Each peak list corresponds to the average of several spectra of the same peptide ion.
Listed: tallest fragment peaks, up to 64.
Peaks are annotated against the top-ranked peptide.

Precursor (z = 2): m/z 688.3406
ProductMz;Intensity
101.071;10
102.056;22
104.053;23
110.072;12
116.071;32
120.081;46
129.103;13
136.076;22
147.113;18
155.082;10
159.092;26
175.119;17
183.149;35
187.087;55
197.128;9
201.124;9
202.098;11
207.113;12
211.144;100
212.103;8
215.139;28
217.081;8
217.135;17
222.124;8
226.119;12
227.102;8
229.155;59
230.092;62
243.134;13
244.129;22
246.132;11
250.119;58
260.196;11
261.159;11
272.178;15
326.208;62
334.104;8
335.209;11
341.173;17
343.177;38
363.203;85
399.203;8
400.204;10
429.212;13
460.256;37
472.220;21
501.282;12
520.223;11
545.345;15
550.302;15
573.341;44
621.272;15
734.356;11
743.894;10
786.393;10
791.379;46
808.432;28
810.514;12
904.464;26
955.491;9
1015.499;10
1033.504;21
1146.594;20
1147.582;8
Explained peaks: 102.056: imm(E); 129.103: y1-H2O; 147.113: y1; 159.092: imm(W); 202.098: a1; 230.092: b1; 343.177: b2; 472.220: b3; 520.223: y4; 621.272: y5; 734.356: y6; 791.379: y7; 904.464: y8; 1015.499: y9-H2O; 1033.504: y9; 1146.594: y10; 1147.582: y10 M+1
Peptide call: [Carbamyl]-WLELGLTDEEK
Estimated confidence: 99%
Mods: carbamylation on the N-terminus
From protein: DNA-directed RNA polymerase subunit beta (rpoB, P0A8V2)
Protein's organism: Escherichia coli
Residues whose order the peaks leave open: D8-E10

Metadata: Origin (species): Escherichia coli. MS/MS fragmentation: HCD.